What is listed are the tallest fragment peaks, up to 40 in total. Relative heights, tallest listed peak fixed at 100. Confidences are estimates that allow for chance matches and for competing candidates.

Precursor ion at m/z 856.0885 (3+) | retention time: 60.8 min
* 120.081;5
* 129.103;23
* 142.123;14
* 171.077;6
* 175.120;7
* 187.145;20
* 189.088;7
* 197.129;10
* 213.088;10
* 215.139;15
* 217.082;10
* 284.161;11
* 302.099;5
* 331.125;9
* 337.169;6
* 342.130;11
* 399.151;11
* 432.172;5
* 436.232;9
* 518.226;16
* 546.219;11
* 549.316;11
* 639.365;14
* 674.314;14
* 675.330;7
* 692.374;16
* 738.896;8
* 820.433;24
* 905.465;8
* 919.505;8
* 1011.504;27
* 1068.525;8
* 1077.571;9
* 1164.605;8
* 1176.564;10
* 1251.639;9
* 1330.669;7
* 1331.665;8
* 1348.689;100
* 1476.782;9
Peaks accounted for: 120.081 is imm(F) | 171.077 is int. TS-H2O | 175.120 is y1 | 187.145 is a2 | 189.088 is int. TS | 197.129 is b2-H2O | 213.088 is int. PD | 215.139 is b2 | 217.082 is int. SE | 284.161 is b3-H2O | 302.099 is int. DEG | 331.125 is int. SEN | 342.130 is int. PDE | 399.151 is int. PDEG | 432.172 is int. TSEN | 436.232 is y3 | 546.219 is int. PDEGF | 549.316 is y4 | 674.314 is int. PDEGFK | 692.374 is y5 | 738.896 is y13 2+ | 820.433 is y6 | 905.465 is y16 2+ | 919.505 is y7 | 1011.504 is y18 2+ | 1068.525 is y19 2+ | 1077.571 is y9 | 1164.605 is y10 | 1176.564 is y21 2+ | 1251.639 is y11 | 1330.669 is y12-H2O | 1331.665 is y12-NH3 | 1348.689 is y12 | 1476.782 is y13
Leading candidate: ITSENPDEGFKPSSGTVQE[Methyl]LNFR - 90%
Modified residues: methylation on E19
Chemical formula: C111H172N30O40
Theoretical neutral mass: 2565.2347 Da
Matched intensity: 85%

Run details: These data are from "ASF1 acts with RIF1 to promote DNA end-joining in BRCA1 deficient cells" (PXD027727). This sample is of Homo sapiens origin. Recorded for this sample: strain: HEK293T; material: cells; genotype: SFB tag knock-in at endogenous RIF1 N-terminus; treatment: bait: SFB-RIF1; extract: soluble fraction, tandem affinity purification. Digestion of the proteins employed trypsin. Peptides were fragmented with HCD and the spectra were recorded on Q Exactive HF.